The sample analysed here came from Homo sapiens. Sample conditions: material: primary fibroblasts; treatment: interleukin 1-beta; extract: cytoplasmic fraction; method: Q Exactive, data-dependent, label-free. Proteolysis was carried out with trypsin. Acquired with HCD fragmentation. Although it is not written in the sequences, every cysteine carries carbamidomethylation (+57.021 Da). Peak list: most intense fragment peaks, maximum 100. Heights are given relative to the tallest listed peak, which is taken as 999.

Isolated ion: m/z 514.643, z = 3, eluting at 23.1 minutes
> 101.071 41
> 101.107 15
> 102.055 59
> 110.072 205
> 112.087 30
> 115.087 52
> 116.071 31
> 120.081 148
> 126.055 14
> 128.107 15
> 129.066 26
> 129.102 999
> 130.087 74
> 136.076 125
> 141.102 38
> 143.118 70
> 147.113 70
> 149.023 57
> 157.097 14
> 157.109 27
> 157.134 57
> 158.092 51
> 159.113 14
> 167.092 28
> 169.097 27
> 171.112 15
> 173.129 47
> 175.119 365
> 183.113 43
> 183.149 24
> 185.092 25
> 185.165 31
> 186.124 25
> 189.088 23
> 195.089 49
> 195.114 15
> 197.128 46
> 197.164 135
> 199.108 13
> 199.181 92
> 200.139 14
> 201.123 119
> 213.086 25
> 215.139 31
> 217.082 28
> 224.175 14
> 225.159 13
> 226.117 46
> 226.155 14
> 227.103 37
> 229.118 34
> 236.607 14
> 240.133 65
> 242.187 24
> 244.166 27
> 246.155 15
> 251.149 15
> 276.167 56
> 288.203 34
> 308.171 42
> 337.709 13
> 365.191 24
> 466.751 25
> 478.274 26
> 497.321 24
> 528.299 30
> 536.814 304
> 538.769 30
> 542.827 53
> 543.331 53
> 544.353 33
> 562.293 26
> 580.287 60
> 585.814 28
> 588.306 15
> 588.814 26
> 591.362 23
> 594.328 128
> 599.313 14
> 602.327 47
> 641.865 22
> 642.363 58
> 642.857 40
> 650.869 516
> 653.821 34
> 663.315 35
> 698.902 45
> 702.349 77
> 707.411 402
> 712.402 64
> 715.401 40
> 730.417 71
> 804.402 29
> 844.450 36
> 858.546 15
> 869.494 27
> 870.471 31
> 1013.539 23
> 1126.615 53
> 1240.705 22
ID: KIIDSVRGELQKR
Reliability: 99%
PTMs: none | Calculated monoisotopic mass: 1540.9049 Da | Species: Homo sapiens | Observed mass: 1540.907 Da | Residues whose order the peaks leave open: S5-R7, G8-E9, L10-K12
Interpreted peaks: y1 at 175.119; y4 at 544.353; y6 at 730.417; y9++ at 536.814; y10++ at 594.328; y11++ at 650.869; y12++ at 707.411; b2 at 242.187; y1-H2O at 157.109; y1-NH3 at 158.092; y7-NH3 at 869.494; y9-NH3++ at 528.299; y10-NH3++ at 585.814; y11-H2O++ at 641.865; y12-NH3++ at 698.902; b2-H2O at 224.175; b2-NH3 at 225.159; a1 at 101.107; Q immonium at 101.071; E immonium at 102.055; R-NH3 immonium at 112.087